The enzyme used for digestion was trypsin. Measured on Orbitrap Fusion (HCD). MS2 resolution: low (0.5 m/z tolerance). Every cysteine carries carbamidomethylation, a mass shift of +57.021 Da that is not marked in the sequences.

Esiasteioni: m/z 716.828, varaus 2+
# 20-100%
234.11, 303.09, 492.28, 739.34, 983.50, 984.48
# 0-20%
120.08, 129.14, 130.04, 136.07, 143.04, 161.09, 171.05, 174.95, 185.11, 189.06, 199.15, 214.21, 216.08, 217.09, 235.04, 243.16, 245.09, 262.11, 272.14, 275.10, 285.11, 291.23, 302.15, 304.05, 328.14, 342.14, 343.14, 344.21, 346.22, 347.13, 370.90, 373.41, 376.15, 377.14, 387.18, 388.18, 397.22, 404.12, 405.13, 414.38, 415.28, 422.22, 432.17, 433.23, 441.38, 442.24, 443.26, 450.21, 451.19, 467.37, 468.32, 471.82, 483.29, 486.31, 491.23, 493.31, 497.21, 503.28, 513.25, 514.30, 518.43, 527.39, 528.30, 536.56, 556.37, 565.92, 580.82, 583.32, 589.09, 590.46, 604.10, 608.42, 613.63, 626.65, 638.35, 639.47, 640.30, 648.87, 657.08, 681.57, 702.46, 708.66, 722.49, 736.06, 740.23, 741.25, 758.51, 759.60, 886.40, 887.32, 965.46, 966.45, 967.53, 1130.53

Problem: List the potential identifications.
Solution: STNFPFTFDNSR
Estimated probability: 99%

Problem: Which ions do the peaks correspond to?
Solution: immonium F at 120.08, a2 at 161.09, b2-H2O at 171.05, b2 at 189.06, y2-NH3 at 245.09, y2 at 262.11, a3 at 275.10, b3-H2O at 285.11, b3 at 303.09, y3 at 376.15, y3 iso1 at 377.14, a4 at 422.22, b4-H2O at 432.17, b4-NH3 at 433.23, b4 at 450.21, b4 iso1 at 451.19, y8-H2O 2+ at 483.29, y4 at 491.23, y8 2+ at 492.28, y5 at 638.35, y5 iso1 at 639.47, y6 at 739.34, y6 iso1 at 740.23, y7 at 886.40, y7 iso1 at 887.32, y8-H2O at 965.46, y8-NH3 at 966.45, y8-NH3 iso1 at 967.53, y8 at 983.50, y8 iso1 at 984.48, y9 at 1130.53

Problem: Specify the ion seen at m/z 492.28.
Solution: At m/z 492.28: y8 2+, corresponding to the last 8 residues (PFTFDNSR), charge 2+.